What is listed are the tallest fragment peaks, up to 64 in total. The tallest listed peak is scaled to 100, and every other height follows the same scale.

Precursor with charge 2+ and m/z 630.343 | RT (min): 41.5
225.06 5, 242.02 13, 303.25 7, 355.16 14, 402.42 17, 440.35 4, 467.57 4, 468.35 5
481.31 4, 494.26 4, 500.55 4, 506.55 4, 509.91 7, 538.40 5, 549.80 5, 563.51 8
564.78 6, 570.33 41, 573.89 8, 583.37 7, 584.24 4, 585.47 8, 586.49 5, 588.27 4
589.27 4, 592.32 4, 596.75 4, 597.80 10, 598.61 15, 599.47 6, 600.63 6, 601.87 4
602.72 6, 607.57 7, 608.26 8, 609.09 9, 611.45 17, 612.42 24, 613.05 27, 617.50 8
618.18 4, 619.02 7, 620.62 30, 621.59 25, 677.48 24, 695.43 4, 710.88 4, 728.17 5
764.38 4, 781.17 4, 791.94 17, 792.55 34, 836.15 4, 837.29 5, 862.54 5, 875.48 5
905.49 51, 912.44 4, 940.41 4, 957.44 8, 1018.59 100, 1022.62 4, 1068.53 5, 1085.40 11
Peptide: IQLLDNM(+15.99)LQR
Assignment confidence: confident, 99%
Modified residues: oxidation on M7
Chemical formula: C53H94N16O17S
Calculated mass: 1258.6704 Da
Bond coverage: 8 of 9
Precursor neutral mass: 1258.671 Da
Assigned peaks: y2 at 303.25, y4 at 563.51, y5 at 677.48, y6 at 792.55, y7 at 905.49, y8 at 1018.59, y8++ at 509.91, y9++ at 573.89, b2 at 242.02, b3 at 355.16, b4 at 468.35, b5 at 583.37, b8 at 957.44, b9 at 1085.40, b2-NH3 at 225.06, b8-NH3 at 940.41, b9-NH3 at 1068.53, a4 at 440.35

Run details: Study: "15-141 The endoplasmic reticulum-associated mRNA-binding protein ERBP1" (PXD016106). Species: Trypanosoma brucei. Sample details: material: bloodstream-form cells, affinity-purified protein complexes; extract: tandem affinity purification eluate. Protein cleavage by trypsin. These are CID spectra acquired on LTQ Orbitrap. Expect fragment mass errors of up to 0.5 m/z.